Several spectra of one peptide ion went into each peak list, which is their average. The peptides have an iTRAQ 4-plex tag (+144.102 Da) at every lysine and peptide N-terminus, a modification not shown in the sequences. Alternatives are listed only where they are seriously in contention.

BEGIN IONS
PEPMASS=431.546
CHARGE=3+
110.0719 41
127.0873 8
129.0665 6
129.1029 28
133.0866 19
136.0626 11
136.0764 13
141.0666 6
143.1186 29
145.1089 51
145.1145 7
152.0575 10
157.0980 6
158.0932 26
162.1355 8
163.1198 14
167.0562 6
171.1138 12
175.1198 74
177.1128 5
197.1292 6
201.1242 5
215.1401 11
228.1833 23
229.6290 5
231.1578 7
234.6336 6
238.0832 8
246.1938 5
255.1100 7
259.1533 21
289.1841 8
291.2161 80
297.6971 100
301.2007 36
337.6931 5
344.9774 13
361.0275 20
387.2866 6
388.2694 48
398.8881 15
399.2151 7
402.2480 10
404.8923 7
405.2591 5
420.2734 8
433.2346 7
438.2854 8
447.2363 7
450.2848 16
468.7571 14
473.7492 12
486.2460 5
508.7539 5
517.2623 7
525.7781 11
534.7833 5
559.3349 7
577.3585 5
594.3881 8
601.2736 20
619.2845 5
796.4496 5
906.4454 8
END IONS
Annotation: 175.12 y1, 594.39 y3, 297.70 y3++, 796.45 y5, 259.15 b1, 158.09 y1-NH3, 577.36 y3-NH3, 289.18 y3-NH3++, 433.23 y6-H3PO4++, 468.76 y7-H3PO4++, 399.22 b3-H3PO4, 486.25 b4-H3PO4, 601.27 b5-H3PO4, 231.16 a1, 398.89 p-H3PO4+++, 145.11 intact tag
Proposed peptides:
1. NAS[Phospho]SDFKR, probability 95%
Molecular formula: C46[13C]6H86N15[15N]2O19P | Intensity explained: 37% | Bond coverage: 4 of 7 | Order not fixed by the main ion series: A2-S3, S4-D5, F6-K7

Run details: organism=Plasmodium falciparum. The method of fragmentation was HCD.